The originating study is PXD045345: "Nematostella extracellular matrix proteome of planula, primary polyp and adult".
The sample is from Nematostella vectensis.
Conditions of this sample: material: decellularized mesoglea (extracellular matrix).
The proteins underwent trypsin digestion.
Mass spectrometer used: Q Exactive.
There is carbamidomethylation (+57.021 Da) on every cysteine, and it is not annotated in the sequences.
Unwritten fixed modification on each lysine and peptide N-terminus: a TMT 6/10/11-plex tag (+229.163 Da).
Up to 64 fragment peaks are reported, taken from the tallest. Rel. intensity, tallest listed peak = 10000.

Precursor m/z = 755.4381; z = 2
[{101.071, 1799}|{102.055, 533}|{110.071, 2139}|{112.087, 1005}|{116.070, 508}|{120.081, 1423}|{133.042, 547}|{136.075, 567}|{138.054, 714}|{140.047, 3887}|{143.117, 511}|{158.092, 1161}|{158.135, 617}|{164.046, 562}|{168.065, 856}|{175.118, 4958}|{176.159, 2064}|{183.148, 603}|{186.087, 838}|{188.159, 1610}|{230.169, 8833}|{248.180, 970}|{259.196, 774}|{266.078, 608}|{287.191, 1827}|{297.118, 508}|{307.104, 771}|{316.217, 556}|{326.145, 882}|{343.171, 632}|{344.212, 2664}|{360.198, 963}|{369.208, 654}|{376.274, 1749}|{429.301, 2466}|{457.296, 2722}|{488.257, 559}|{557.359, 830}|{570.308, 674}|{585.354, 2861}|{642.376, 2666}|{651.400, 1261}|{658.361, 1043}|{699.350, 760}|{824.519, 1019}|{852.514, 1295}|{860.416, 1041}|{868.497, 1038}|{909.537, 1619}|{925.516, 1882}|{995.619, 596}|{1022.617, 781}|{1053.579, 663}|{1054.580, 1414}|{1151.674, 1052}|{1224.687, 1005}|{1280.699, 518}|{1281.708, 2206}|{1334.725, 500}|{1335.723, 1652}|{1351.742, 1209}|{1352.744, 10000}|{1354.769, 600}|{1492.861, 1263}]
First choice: GGLQGPIGLQGQR
Certainty: very high
Precursor mass error: -0.6 ppm; Intensity explained: 48%; Cleavages seen: 10 of 12; Source protein: Fibrillar collagen NC1 domain-containing protein (NEMVEDRAFT_v1g240903, A7RV65); Specificity: one end was not made by the enzyme; Order taken from the database: P6-I7, G11-Q12
Fragment assignments:
175.118 y1+
360.198 y3+
488.257 y4+
658.361 y6+
868.497 y8+
925.516 y9+
1053.579 y10+
287.191 b1+
344.212 b2+
457.296 b3+
585.354 b4+
642.376 b5+
852.514 b7+
909.537 b8+
1022.617 b9+
158.092 y1-NH3+
343.171 y3-NH3+
259.196 a1+
316.217 a2+
429.301 a3+
557.359 a4+
824.519 a7+
101.071 imm Q
112.087 imm R-NH3
230.169 whole tag